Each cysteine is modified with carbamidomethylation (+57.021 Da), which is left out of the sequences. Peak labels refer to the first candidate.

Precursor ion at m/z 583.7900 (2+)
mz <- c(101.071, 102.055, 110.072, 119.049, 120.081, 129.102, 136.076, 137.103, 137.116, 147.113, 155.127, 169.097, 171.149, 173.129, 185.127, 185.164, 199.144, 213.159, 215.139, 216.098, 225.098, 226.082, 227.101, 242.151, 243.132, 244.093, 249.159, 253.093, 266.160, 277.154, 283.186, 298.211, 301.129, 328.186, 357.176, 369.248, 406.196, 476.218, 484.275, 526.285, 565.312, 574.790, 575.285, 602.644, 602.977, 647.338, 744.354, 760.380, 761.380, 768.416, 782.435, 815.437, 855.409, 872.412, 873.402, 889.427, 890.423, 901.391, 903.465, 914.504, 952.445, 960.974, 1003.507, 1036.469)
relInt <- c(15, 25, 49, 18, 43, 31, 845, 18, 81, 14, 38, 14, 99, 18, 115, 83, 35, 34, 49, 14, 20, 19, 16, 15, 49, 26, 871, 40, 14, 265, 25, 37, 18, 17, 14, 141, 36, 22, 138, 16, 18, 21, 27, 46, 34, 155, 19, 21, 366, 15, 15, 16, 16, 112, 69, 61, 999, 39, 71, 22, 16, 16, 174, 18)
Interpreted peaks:
147.11,y1
647.34,y5
761.38,y6
890.42,y7
1003.51,y8
277.15,b2
406.20,b3
129.10,y1-H2O
744.35,y6-NH3
872.41,y7-H2O
873.40,y7-NH3
249.16,a2
574.79,precursor-H2O^2
575.29,precursor-NH3^2
215.14,int. IE-CO
216.10,int. EN-CO
225.10,int. HS
226.08,int. EN-H2O
243.13,int. IE
244.09,int. EN
301.13,int. YH
357.18,int. IEN
102.06,immonium E
110.07,immonium H
136.08,immonium Y
Hits:
1. YIENIYHSK [75%]
Neutral mass: 1165.565 Da

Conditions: The sample under study is from Homo sapiens. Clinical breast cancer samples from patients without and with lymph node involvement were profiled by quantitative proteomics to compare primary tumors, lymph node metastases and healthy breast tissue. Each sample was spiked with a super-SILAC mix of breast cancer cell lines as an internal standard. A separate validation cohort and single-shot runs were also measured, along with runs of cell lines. The proteins were cleaved with trypsin. Fragmentation method: HCD.